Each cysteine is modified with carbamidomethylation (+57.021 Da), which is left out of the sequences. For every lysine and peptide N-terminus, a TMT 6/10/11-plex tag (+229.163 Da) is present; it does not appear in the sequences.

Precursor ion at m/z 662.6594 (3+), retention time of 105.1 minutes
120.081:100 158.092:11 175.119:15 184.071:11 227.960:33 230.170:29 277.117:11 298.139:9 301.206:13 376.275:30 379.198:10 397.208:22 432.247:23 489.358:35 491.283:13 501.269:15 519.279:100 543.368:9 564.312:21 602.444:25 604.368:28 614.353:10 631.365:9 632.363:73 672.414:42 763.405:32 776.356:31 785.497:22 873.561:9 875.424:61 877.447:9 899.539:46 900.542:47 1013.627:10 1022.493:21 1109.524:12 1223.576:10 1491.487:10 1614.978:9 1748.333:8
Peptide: AMSIMNSFVN(-17.03)DIFER
Match probability: 0.75
Runners-up: nothing close
Observed mass: 1984.956 Da
Interpreted peaks:
mz,ion
175.119,y1
564.312,y4
776.356,y6
875.424,y7
1022.493,y8
1109.524,y9
1223.576,y10
301.206,b1
432.247,b2
519.279,b3
632.363,b4
763.405,b5
877.447,b6
158.092,y1-17
501.269,b3-18
614.353,b4-18
491.283,a3
604.368,a4
277.117,int FE
120.081,immonium F
230.170,cleaved tag

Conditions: The sample material stems from Drosophila melanogaster. 18-24 h embryos lysed in NP40 buffer; anti-HA magnetic bead IP; methanol/chloroform precipitation, trypsin digestion, TMT10plex labelling, pooled; MudPIT (C18/SCX) nanoLC-MS/MS with data-dependent HCD on Orbitrap. Sample details: material: embryos; time: 18-24 h after egg laying; extract: anti-HA immunoprecipitation; mixed conditions: BRWD3-HA IP and Oregon-R control IP, 3 replicates each. For digestion, trypsin was used. Which instrument and fragmentation? Orbitrap Fusion and HCD.